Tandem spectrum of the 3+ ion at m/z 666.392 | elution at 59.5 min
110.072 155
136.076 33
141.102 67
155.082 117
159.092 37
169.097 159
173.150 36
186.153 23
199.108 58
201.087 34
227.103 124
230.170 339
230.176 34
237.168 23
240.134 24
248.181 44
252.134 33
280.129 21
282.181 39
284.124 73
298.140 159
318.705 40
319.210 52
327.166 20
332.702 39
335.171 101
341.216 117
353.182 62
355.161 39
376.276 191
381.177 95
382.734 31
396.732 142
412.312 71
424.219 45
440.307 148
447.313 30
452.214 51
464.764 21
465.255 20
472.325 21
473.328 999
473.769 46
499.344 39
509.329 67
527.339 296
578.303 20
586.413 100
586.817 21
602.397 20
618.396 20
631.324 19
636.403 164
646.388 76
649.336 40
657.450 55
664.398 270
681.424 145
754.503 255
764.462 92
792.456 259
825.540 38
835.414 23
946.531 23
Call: [+229.1629]-PLSHQPGPEAPALPK[+229.1629]
ID confidence: 0.99
Modifications: a TMT 6/10/11-plex tag on the N-terminus and a TMT 6/10/11-plex tag on K15
Calculated monoisotopic mass: 1996.1511 Da
Intensity explained: 84%
From protein: Valine--tRNA ligase (VARS1, P26640)
Taxon: Homo sapiens
Ions assigned: 376.276 = y1 +K[+229.1629], 473.328 = y2 +P, 237.168 = y2^2+, 586.413 = y3 +L, 657.450 = y4 +A, 754.503 = y5 +P, 825.540 = y6 +A, 440.307 = b2 +[+229.1629]-PL, 527.339 = b3 +S, 664.398 = b4 +H, 332.702 = b4^2+, 792.456 = b5 +Q, 396.732 = b5^2+, 946.531 = b7 +PG, 473.769 = b7^2+, 586.817 = b9^2+ +PE, 509.329 = b3-H2O, 646.388 = b4-H2O, 464.764 = b7-H2O^2+, 465.255 = b7-NH3^2+, 578.303 = b9-NH3^2+, 412.312 = a2, 499.344 = a3, 636.403 = a4, 764.462 = a5, 141.102 = int AP-CO, 155.082 = int PG, 169.097 = int AP, 199.108 = int PE-CO, 201.087 = int EA, 227.103 = int PE, 240.134 = int APA, 252.134 = int PGP, 280.129 = int PEA-H2O, 282.181 = int PAL, 284.124 = int GPE, 298.140 = int PEA, 355.161 = int GPEA, 381.177 = int PGPE, 452.214 = int PGPEA, 110.072 = H immonium, 230.170 = cleaved tag

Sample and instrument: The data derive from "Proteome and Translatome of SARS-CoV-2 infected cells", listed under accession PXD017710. Species of origin: Homo sapiens. The sample: run type: fraction series; material: cells; fraction: 5. Proteins were digested with trypsin. Mass spectrometer: Q Exactive HF. Fragmentation method: HCD.